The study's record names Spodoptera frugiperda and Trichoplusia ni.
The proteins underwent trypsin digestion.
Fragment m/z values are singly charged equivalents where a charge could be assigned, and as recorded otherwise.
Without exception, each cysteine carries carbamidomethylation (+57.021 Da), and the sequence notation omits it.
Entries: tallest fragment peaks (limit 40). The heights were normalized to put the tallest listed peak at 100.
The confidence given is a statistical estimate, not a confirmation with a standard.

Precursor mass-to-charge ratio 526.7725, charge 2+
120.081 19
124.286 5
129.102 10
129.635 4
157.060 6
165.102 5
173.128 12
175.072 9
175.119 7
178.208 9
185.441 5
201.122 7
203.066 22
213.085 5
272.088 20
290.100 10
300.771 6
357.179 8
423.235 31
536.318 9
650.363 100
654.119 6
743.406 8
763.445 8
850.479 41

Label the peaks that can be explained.
175.12: y1 | 423.24: y3 | 536.32: y4 | 650.36: y5 | 763.45: y6 | 850.48: y7 | 203.07: b2 | 290.10: b3 | 272.09: b3-H2O | 175.07: a2 | 173.13: internal SI-CO | 201.12: internal SI | 120.08: imm. F

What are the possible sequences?
SDSINIFTR
How sure: near certain

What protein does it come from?
Protein disabled isoform X1 (LOC118265831, A0A9R0DPL0, Spodoptera frugiperda), residues 1442 to 1450; the same sequence is also encoded elsewhere (other genes: 1).

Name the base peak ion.
The signal at m/z 650.363 is annotated y5: the last 5 residues (NIFTR), charge 1+.

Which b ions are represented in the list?
b2 and b3.

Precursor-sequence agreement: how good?
From the calculated m/z, 526.7722, an error of +0.6 ppm follows.